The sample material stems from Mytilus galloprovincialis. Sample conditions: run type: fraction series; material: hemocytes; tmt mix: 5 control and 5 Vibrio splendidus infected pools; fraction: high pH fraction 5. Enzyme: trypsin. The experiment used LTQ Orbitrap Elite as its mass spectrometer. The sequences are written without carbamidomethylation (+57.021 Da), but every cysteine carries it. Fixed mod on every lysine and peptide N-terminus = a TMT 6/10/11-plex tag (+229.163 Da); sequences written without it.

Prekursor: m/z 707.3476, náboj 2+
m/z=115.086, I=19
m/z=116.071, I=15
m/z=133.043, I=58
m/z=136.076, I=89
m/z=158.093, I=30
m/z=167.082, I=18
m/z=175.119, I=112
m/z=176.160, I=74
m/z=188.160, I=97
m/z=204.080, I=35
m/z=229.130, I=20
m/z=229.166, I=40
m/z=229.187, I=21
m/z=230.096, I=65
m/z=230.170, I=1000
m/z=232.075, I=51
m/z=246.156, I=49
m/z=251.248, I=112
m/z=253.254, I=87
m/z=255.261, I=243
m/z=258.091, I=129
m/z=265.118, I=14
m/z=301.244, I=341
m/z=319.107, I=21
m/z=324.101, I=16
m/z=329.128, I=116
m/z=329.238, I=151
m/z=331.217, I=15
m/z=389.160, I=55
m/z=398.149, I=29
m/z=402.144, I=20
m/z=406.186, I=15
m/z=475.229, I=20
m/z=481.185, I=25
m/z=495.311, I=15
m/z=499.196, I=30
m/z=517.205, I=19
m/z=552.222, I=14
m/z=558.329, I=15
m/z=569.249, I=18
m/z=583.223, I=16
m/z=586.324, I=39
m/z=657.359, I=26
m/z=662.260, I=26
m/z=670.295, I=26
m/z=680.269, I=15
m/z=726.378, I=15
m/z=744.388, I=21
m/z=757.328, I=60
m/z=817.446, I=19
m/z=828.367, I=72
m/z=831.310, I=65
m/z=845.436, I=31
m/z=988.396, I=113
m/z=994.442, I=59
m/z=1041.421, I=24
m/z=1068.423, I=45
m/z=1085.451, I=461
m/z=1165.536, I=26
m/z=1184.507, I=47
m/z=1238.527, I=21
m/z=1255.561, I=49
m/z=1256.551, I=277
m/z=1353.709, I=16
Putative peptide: VPCASTYCAR
Confidence: 0.99
Mods: only the fixed ones | Formula: C56[13C]4H97N16[15N]O18S2 | Calculated mass: 1412.6743 Da | Cleavages seen: 9 of 9 | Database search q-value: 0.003 | Neutral mass: 1412.681 Da | Order taken from the database: none
Peak labels:
m/z=115.086, I=19 = ?
m/z=116.071, I=15 = ?
m/z=133.043, I=58 = C(cam) immonium
m/z=136.076, I=89 = Y immonium
m/z=158.093, I=30 = y1-NH3
m/z=167.082, I=18 = ?
m/z=175.119, I=112 = y1
m/z=176.160, I=74 = ?
m/z=188.160, I=97 = ?
m/z=204.080, I=35 = ?
m/z=229.130, I=20 = y2-NH3
m/z=229.166, I=40 = ?
m/z=229.187, I=21 = ?
m/z=230.096, I=65 = ?
m/z=230.170, I=1000 = intact tag
m/z=232.075, I=51 = ?
m/z=246.156, I=49 = y2
m/z=251.248, I=112 = ?
m/z=253.254, I=87 = ?
m/z=255.261, I=243 = ?
m/z=258.091, I=129 = ?
m/z=265.118, I=14 = ?
m/z=301.244, I=341 = a1
m/z=319.107, I=21 = internal-CAS
m/z=324.101, I=16 = ?
m/z=329.128, I=116 = internal-PCA
m/z=329.238, I=151 = b1
m/z=331.217, I=15 = ?
m/z=389.160, I=55 = y3-NH3
m/z=398.149, I=29 = ?
m/z=402.144, I=20 = ?
m/z=406.186, I=15 = y3
m/z=475.229, I=20 = ?
m/z=481.185, I=25 = ?
m/z=495.311, I=15 = ?
m/z=499.196, I=30 = ?
m/z=517.205, I=19 = internal-PCAST
m/z=552.222, I=14 = y4-NH3
m/z=558.329, I=15 = a3
m/z=569.249, I=18 = y4
m/z=583.223, I=16 = ?
m/z=586.324, I=39 = b3
m/z=657.359, I=26 = b4
m/z=662.260, I=26 = ?
m/z=670.295, I=26 = y5
m/z=680.269, I=15 = internal-PCASTY
m/z=726.378, I=15 = b5-H2O
m/z=744.388, I=21 = b5
m/z=757.328, I=60 = y6
m/z=817.446, I=19 = a6
m/z=828.367, I=72 = y7
m/z=831.310, I=65 = ?
m/z=845.436, I=31 = b6
m/z=988.396, I=113 = y8
m/z=994.442, I=59 = ?
m/z=1041.421, I=24 = ?
m/z=1068.423, I=45 = y9-NH3
m/z=1085.451, I=461 = y9
m/z=1165.536, I=26 = ?
m/z=1184.507, I=47 = ?
m/z=1238.527, I=21 = ?
m/z=1255.561, I=49 = ?
m/z=1256.551, I=277 = ?
m/z=1353.709, I=16 = ?